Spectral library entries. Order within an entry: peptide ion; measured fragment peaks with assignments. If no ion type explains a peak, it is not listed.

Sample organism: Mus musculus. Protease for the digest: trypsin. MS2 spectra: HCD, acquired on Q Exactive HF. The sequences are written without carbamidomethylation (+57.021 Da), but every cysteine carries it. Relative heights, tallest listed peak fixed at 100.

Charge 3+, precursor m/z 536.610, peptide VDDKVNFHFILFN
{120.08, 100%} "immonium F"
{133.06, 59%} "y1+"
{187.11, 6%} "a2+"
{215.10, 9%} "b2+"
{233.16, 7%} "FI-CO internal"
{244.13, 3%} "DK internal"
{257.14, 2%} "FH-CO internal"
{261.16, 5%} "FI internal"
{263.10, 9%} "y2-NH3+"
{280.13, 6%} "y2+"
{285.13, 3%} "FH internal"
{330.13, 3%} "b3+"
{399.18, 2%} "NFH internal"
{458.22, 2%} "b4+"
{478.23, 40%} "b8++"
{545.28, 2%} "FHFI internal"
{546.25, 3%} "NFHF internal"
{551.77, 20%} "b9++"
{557.29, 2%} "b5+"
{608.31, 4%} "b10++"
{818.40, 13%} "b7+"
{955.46, 11%} "b8+"
{1102.53, 4%} "b9+"
Assignment confidence: 99%

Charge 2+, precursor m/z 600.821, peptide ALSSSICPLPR
{133.04, 5%} "immonium C(cam)"
{157.13, 100%} "a2+"
{175.12, 34%} "y1+"
{185.13, 43%} "b2+"
{244.16, 9%} "a3+"
{254.15, 6%} "b3-H2O+"
{255.14, 16%} "y2-NH3+"
{272.17, 22%} "y2+"
{341.18, 6%} "b4-H2O+"
{482.31, 47%} "y4+"
{642.34, 57%} "y5+"
{755.42, 29%} "y6+"
{842.45, 32%} "y7+"
{1016.51, 80%} "y9+"
Assignment confidence: 99%

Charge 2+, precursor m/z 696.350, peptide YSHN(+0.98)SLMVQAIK
{129.10, 100%} "y1-H2O+"
{130.09, 50%} "y1-NH3+"
{136.08, 67%} "immonium Y"
{147.11, 85%} "y1+"
{242.18, 9%} "y2-H2O+"
{260.19, 39%} "y2+"
{331.23, 16%} "y3+"
{388.16, 10%} "b3+"
{571.30, 14%} "y10++"
{834.34, 29%} "b7+"
{933.40, 10%} "b8+"
{1004.54, 49%} "y9+"
{1061.46, 10%} "b9+"
{1132.50, 11%} "b10+"
Assignment confidence: 98%

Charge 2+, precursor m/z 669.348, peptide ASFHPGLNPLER
{120.08, 21%} "immonium F"
{158.09, 1%} "y1-NH3+"
{159.08, 2%} "b2+"
{175.12, 19%} "y1+"
{183.15, 2%} "PL-CO internal"
{211.14, 2%} "PL internal"
{235.12, 5%} "HP internal"
{257.14, 9%} "FH-CO internal"
{285.13, 6%} "FH internal"
{288.13, 2%} "b3-H2O+"
{382.21, 4%} "PGLN internal"
{415.21, 24%} "a4+"
{443.20, 10%} "b4+"
{448.25, 14%} "y8++"
{497.27, 3%} "y4-NH3+"
{507.78, 6%} "y9-H2O++"
{514.30, 6%} "y4+"
{516.78, 5%} "y9++"
{628.34, 3%} "y5+"
{741.42, 1%} "y6+"
{798.45, 11%} "y7+"
{878.46, 5%} "y8-NH3+"
{895.50, 100%} "y8+"
{1032.55, 4%} "y9+"
Assignment confidence: 99%